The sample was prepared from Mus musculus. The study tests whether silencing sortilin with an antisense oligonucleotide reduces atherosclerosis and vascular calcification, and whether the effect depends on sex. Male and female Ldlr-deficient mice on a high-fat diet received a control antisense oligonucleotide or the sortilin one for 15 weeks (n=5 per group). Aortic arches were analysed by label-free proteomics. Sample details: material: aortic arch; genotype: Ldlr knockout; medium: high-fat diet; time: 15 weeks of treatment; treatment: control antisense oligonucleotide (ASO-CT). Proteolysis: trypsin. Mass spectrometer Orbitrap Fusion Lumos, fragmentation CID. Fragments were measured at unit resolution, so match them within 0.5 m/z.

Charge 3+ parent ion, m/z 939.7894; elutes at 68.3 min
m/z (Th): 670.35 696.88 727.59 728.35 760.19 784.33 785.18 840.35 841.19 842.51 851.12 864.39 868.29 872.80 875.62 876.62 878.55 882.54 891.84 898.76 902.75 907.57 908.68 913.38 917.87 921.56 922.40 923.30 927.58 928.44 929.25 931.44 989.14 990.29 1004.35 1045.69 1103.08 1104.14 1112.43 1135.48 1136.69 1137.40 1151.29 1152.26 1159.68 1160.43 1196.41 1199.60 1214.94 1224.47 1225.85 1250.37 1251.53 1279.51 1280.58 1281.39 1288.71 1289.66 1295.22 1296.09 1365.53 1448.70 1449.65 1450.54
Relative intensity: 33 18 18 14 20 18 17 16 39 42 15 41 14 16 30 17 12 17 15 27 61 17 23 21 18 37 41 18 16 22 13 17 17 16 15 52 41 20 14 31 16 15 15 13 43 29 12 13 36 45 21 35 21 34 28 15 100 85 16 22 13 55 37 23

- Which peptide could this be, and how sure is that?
  LKEEIDLLNRDLDDMEDENEQLK 0.99

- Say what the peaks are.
  1288.71: y21^2+ | 1045.69: y17^2+ | 1224.47: b10 or y20^2+ | 1159.68: y19^2+ | 1103.08: y18^2+ | 841.19: b7 | 1250.37: y10 | 1279.51: b21^2+ | 670.35: b11^2+ | 1135.48: y9 | 875.62: y14^2+ | 1251.53: y10 13C | 760.19: y6 | 784.33: b13^2+ | 907.57: b15^2+ | 989.14: y16^2+ | 1004.35: y8 | 1365.53: y11

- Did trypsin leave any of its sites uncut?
  Missed after K2 and R10; count 2.